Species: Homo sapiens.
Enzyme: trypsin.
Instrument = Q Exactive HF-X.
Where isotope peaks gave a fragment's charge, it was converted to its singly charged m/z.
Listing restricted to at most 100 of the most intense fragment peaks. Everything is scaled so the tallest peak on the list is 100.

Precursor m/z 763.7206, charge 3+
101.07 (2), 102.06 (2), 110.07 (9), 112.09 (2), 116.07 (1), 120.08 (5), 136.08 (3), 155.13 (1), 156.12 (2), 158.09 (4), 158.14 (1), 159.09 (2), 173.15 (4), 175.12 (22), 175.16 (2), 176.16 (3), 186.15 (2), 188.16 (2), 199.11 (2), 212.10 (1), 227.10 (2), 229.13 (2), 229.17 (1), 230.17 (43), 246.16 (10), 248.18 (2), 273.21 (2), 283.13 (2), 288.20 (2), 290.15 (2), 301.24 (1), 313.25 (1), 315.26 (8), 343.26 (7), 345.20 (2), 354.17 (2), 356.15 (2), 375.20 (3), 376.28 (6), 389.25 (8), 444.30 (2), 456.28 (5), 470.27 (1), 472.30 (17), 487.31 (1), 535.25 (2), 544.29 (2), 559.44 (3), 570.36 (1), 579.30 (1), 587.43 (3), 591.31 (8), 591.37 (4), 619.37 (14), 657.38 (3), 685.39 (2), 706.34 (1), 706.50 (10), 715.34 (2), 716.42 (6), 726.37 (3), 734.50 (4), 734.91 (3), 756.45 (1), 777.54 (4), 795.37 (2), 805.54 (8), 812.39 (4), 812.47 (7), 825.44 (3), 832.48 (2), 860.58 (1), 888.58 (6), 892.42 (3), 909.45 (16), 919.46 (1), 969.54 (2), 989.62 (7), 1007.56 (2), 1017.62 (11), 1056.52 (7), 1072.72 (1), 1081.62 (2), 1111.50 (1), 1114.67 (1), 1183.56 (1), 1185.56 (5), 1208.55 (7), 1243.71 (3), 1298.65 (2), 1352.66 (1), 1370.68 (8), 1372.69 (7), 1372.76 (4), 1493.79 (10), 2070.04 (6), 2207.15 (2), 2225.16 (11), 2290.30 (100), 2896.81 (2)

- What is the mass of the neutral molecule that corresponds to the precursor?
  Multiplying (m/z − 1.00728) by 3 gives a neutral mass of 2288.140 Da.

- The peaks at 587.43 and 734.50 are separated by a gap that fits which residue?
  The residue matching the gap of 147.07 is phenylalanine (F), residue mass 147.07.

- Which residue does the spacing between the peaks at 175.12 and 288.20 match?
  The residue mass of leucine or isoleucine (L/I) is 113.08, which matches the gap of 113.08.

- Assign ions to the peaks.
  y1 (175.12), y2 (288.20), y3 (389.25), y5 (591.31), y6 (706.34), y9 (1111.50), y10 (1208.55), b1 (587.43), b2 (734.50), b3 (805.54), b5 (1081.62), y1-NH3 (158.09), b4-CH4SO (888.58), b5-CH4SO (1017.62), b6-CH4SO (1114.67), b7-CH4SO (1243.71), b8-CH4SO (1372.76), a1 (559.44), a2 (706.50), a3 (777.54), immonium E (102.06), immonium R-NH3 (112.09), immonium F (120.08), whole tag (230.17)

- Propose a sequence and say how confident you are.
  1. [+229.1629]-K[+229.1629]FAM[+15.9949]EPEEFDSDTLR, probability 99%

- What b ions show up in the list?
  b1, b2, b3 and b5.